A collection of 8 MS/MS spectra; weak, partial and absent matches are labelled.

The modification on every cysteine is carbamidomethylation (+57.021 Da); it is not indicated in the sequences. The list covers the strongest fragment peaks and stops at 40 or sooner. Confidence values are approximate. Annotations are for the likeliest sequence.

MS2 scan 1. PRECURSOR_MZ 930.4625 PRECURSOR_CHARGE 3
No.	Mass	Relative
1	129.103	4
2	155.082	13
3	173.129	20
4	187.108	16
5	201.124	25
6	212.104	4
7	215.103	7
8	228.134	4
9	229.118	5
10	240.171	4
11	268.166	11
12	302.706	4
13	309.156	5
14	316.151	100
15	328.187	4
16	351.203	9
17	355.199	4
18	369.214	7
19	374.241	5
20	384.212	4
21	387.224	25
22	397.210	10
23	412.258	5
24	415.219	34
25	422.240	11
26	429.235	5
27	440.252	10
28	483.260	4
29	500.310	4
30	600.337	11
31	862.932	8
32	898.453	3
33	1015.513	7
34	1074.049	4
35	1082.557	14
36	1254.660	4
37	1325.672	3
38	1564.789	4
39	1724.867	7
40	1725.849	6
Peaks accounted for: nothing assigned
Shortlist: no reliable match

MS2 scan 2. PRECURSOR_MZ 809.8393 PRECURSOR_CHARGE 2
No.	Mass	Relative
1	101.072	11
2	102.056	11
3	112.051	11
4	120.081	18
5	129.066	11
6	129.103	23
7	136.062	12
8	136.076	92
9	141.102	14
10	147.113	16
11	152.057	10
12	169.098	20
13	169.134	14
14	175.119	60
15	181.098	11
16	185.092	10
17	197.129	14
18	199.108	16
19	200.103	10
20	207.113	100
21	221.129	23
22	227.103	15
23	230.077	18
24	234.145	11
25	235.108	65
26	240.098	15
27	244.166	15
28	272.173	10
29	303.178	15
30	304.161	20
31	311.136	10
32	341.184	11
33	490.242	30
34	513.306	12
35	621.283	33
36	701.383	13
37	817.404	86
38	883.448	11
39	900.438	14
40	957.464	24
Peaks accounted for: internal-AG-CO 101.072, imm. E 102.056, internal-AG 129.066, imm. Y 136.076, internal-PV-CO 169.134, y(1) 175.119, internal-PV 197.129, a(2) 207.113, b(2) 235.108, y(2) 304.161, y(3) 490.242, y(6) 817.404, y(8)-H3PO4 957.464
Shortlist:
1. AYAGSNGT[+79.9663]PVMWER 98%
Cleavages seen: 5 of 13

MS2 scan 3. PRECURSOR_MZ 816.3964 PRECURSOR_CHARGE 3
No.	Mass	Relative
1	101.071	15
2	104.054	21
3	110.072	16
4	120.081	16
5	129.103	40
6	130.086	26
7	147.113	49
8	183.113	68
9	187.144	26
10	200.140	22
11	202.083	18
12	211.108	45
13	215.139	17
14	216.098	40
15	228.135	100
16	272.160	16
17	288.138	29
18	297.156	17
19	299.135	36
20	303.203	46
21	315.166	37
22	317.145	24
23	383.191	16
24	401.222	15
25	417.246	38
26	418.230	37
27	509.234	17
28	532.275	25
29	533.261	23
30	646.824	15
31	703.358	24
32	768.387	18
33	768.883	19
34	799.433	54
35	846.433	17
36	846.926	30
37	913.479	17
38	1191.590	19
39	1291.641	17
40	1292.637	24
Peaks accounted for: nothing assigned
Shortlist: unassigned

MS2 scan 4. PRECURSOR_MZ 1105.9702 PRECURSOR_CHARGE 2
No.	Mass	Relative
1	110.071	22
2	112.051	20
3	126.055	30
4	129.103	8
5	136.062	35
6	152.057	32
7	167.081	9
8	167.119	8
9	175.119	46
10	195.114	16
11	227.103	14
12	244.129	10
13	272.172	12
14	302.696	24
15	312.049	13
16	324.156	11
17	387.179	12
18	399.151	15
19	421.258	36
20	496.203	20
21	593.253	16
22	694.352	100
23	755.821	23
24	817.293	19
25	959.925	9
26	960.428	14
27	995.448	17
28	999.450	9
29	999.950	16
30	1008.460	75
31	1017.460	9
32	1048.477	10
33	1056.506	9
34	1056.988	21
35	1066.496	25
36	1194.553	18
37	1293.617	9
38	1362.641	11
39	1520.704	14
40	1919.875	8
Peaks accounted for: a(2) 167.119, y(1) 175.119, b(2) 195.114, internal-PE 227.103, internal-PPE 324.156, internal-PEGD 399.151, y(3) 421.258, internal-PPEGD 496.203, b(6) 593.253, y(19)-H3PO4^2 959.925, y(19)-H3PO4^2 isotope 960.428, y(9) 995.448, y(20)-H3PO4^2 1008.460, y(10)-H2O 1048.477, prec-H3PO4^2 1056.988, y(10) 1066.496, y(11) 1194.553, y(12) 1293.617, y(13)-H3PO4 1362.641, y(15)-H3PO4 1520.704
Shortlist:
1. PPPEGDSAS[+79.9663]VQAGNNSSDFVR 85%
2. PPPEGDS[+79.9663]ASVQAGNNSSDFVR 10%
Cleavages seen: 8 of 20

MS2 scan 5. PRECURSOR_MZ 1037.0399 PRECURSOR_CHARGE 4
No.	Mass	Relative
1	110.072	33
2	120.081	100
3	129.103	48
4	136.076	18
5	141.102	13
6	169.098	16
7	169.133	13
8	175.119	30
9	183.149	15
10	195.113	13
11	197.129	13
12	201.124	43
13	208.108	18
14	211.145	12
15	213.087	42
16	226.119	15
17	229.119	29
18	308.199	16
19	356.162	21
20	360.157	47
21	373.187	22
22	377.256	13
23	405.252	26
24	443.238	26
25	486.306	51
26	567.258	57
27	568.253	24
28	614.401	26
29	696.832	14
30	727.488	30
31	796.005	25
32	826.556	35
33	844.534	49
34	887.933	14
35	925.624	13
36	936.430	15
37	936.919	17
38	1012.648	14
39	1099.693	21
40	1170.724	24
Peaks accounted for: nothing assigned
Shortlist: not identified

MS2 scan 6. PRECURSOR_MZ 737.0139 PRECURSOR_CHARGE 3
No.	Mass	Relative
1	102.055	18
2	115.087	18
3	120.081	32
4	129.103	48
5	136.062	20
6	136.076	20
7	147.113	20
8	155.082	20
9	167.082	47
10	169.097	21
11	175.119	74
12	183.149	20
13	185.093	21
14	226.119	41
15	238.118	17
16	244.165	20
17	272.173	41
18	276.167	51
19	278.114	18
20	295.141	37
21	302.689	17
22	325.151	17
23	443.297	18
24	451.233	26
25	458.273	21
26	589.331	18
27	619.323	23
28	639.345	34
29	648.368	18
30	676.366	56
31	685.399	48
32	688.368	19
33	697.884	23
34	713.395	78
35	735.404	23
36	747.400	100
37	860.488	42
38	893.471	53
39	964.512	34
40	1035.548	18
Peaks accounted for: nothing assigned
Shortlist: no reliable match

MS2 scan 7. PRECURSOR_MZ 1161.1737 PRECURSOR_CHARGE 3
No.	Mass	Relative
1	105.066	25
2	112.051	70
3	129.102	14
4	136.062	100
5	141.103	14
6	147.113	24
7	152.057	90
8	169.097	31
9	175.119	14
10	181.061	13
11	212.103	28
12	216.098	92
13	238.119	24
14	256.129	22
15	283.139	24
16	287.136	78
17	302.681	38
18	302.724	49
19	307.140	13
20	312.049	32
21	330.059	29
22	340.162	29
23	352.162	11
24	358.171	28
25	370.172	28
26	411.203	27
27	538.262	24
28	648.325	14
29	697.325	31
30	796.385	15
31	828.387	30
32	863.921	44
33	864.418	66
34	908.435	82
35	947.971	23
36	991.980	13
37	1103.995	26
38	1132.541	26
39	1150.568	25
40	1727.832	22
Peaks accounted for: nothing assigned
Shortlist: no confident match

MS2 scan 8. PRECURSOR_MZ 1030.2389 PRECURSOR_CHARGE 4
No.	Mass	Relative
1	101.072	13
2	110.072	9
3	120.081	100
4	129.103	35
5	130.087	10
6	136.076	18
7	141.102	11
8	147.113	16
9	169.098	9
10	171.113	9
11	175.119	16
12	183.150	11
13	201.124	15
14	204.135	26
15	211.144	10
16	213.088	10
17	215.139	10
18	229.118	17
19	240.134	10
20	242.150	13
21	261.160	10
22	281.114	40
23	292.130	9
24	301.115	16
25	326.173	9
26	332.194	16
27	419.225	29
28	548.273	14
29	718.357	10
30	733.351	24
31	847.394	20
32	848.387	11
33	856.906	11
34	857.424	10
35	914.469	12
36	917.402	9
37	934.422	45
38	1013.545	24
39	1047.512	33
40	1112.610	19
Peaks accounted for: nothing assigned
Shortlist: no confident match

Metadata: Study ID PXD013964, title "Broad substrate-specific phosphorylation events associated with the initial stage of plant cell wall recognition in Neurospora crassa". The origin of the sample is Neurospora crassa. The study asks how Neurospora crassa changes protein phosphorylation in the first minutes after sensing plant cell wall-related sugars. Sucrose-grown wild-type mycelium was starved briefly, then shifted for 2 min to D-galacturonic acid plus L-rhamnose, D-glucose, D-xylose, cellobiose or glucomannodextrins, or kept for 1 h without carbon, with 4 biological replicates. Global proteome and IMAC-enriched phosphoproteome were measured label-free. Run on Q Exactive.